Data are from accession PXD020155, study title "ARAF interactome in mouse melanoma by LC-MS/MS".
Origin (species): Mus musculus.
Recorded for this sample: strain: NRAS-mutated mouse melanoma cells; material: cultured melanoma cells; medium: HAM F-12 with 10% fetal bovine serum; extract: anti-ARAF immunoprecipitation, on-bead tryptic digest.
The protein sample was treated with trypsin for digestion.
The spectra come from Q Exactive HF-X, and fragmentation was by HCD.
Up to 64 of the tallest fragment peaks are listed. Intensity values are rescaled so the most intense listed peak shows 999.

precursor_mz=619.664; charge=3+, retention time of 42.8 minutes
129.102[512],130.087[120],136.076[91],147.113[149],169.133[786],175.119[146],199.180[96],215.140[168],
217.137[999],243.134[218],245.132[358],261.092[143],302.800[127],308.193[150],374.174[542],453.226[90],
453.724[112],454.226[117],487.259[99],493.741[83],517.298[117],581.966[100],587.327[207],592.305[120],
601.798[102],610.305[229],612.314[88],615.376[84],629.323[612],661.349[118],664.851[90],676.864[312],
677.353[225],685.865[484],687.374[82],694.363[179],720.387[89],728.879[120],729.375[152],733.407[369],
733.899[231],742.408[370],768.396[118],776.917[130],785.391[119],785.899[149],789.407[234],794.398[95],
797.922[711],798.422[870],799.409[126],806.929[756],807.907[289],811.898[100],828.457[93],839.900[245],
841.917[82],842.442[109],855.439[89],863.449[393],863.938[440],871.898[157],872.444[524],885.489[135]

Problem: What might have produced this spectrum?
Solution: IMELLGQNEVDRRQR (prob. 0.99)

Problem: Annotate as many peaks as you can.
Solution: a2 217.137 | y13-NH3++ 798.422 | y13++ 806.929 | y13-H2O++ 797.922 | y10++ 629.323 | b3 374.174 | y14++ 872.444 | y11++ 685.865 | y14-NH3++ 863.938 | y14-H2O++ 863.449 | y12++ 742.408 | y12-H2O++ 733.407 | b2 245.132 | y11-H2O++ 676.864 | y12-NH3++ 733.899 | y11-NH3++ 677.353 | internal EL 243.134 | internal EL-CO 215.140 | y4++ 308.193 | y1 175.119 | internal ME 261.092 | y9-NH3++ 592.305 | b7-NH3 768.396 | y14+++ 581.966 | b4 487.259 | y4 615.376